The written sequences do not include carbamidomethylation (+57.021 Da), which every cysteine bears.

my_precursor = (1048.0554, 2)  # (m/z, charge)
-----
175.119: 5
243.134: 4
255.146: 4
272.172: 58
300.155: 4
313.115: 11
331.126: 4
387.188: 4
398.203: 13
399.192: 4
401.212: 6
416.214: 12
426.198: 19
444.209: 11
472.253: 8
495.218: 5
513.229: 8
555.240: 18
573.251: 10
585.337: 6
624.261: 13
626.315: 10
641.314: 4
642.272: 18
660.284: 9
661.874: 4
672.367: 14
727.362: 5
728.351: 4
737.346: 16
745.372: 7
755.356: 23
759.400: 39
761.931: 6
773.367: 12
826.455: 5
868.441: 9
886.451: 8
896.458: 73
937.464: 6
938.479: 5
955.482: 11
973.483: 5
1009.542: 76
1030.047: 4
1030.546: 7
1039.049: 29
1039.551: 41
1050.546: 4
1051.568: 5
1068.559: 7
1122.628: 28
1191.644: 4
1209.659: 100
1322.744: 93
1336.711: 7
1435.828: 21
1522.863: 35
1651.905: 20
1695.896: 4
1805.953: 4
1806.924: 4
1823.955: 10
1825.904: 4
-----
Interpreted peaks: 175.119 -> y1 +R, 272.172 -> y2 +P, 401.212 -> y3 +E, 472.253 -> y4 +A, 585.337 -> y5 +L, 672.367 -> y6 +S, 759.400 -> y7 +S, 896.458 -> y8 +H, 1009.542 -> y9 +I, 1122.628 -> y10 +I, 1209.659 -> y11 +S, 1322.744 -> y12 +I, 661.874 -> y12²⁺, 1435.828 -> y13 +I, 1522.863 -> y14 +S, 761.931 -> y14²⁺, 1651.905 -> y15 +E, 826.455 -> y15²⁺, 331.126 -> b4, 444.209 -> b5 +L, 573.251 -> b6 +E, 660.284 -> b7 +S, 773.367 -> b8 +I, 886.451 -> b9 +I, 973.483 -> b10 +S, 1336.711 -> b13 +IIH, 255.146 -> y2-NH3, 1191.644 -> y11-H2O, 313.115 -> b4-H2O, 426.198 -> b5-H2O, 555.240 -> b6-H2O, 642.272 -> b7-H2O, 755.356 -> b8-H2O, 868.441 -> b9-H2O, 955.482 -> b10-H2O, 1068.559 -> b11-H2O, 416.214 -> a5, 745.372 -> a8, 1039.049 -> parent-H2O²⁺, 1039.551 -> parent-NH3²⁺, 243.134 -> int LE, 300.155 -> int GLE, 387.188 -> int SGLE
Proposed sequence: EGSGLESIISIIHSSLAEPR
Confidence in the match: high
Mods: none | Elemental formula: C90H151N25O32 | Theoretical neutral mass: 2094.0957 Da | Error: +0.3 ppm | Intensity explained: 87% | Source protein: Fatty acid synthase (FASN, P49327) | Precursor neutral mass: 2094.096 Da | Stretches of unproven order: E1-G4

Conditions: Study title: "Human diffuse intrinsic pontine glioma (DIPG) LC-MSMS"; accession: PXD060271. organism=Homo sapiens. Proteolytic enzyme: trypsin. The mass spectrometer used was Q Exactive HF, with HCD as the fragmentation method.